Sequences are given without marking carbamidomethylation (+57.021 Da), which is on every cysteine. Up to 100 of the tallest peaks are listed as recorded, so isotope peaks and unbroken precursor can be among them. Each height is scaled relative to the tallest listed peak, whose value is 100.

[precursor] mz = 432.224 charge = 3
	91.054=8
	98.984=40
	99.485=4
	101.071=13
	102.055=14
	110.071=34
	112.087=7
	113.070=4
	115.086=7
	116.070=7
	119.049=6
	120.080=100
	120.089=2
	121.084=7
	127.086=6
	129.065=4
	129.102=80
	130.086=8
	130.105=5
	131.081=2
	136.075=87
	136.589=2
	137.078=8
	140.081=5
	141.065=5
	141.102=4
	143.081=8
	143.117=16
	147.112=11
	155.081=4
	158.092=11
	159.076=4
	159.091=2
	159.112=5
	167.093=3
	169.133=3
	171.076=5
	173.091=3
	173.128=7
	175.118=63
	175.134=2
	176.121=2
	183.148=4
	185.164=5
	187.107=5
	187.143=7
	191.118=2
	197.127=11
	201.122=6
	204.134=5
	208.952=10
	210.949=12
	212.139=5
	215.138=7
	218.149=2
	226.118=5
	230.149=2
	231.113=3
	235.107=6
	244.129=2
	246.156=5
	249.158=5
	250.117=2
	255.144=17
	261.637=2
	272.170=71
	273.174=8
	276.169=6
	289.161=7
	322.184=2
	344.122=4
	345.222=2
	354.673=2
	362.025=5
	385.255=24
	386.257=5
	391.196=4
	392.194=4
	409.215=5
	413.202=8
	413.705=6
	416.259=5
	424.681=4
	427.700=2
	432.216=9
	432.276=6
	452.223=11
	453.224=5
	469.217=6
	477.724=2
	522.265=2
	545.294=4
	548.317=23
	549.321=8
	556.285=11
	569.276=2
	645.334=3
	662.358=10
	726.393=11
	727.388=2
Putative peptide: FKDNQNYLPR - 0.99
Mods: none | Theoretical neutral mass: 1293.6466 Da | Matched intensity: 46% | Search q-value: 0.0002 | Neutral mass: 1293.650 Da
Peak assignments: y1 175.118 | y2 272.170 | y2 2+ 136.589 | y3 385.255 | y4 548.317 | y5 662.358 | b2 276.169 | b3 391.196 | y1-NH3 158.092 | y2-NH3 255.144 | y5-NH3 645.334 | internal KD 244.129 | imm. Q 101.071 | imm. R-NH3 112.087 | imm. F 120.080 | imm. Y 136.075 | imm. F iso1 121.084 | imm. Y iso1 137.078 | y1 iso1 176.121 | y2 iso1 273.174 | y3 iso1 386.257 | y4 iso1 549.321

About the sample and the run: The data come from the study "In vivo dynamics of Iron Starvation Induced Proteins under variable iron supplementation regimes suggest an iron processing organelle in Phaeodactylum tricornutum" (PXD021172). Taxon: Phaeodactylum tricornutum. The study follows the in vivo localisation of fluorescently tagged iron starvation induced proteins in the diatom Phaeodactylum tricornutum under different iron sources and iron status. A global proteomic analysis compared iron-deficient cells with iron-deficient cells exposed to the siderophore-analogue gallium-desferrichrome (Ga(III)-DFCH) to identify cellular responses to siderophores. Sample conditions: material: cells. Proteins were cut into peptides with trypsin. The data come from Q Exactive Plus.